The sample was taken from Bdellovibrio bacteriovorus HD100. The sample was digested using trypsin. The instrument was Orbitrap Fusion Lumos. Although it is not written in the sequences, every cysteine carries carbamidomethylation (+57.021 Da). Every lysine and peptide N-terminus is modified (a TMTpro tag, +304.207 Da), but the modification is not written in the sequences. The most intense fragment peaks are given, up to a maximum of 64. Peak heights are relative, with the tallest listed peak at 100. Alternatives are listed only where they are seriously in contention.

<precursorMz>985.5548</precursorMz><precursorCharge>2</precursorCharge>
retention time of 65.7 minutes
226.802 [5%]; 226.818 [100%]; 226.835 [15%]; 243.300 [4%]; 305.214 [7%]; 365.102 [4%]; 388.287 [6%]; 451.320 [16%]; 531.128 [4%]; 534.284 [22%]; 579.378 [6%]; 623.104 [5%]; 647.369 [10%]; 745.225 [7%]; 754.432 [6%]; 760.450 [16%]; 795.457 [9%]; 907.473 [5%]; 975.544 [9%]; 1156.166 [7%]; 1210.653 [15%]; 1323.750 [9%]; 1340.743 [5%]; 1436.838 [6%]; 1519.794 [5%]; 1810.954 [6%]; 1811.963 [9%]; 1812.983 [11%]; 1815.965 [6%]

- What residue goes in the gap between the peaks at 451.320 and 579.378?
  The spacing of 128.058 matches glutamine (Q), whose residue mass is 128.059.

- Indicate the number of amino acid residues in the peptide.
  Number of residues: 12.

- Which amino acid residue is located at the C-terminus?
  Lysine (K).

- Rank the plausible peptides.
  NDLLSQSLSEQK [99%]

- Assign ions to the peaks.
  451.320: y1
579.378: y2
795.457: y4
1210.653: y8
1323.750: y9
1436.838: y10
534.284: b2
647.369: b3
760.450: b4
975.544: b6
1519.794: b11
305.214: intact tag

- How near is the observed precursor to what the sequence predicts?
  That is an error of -1.4 ppm, since the calculated m/z is 985.5561.

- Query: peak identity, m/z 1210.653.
  m/z 1210.653 is identified as y8, representing the last 8 residues (SQSLSEQK), charge 1+.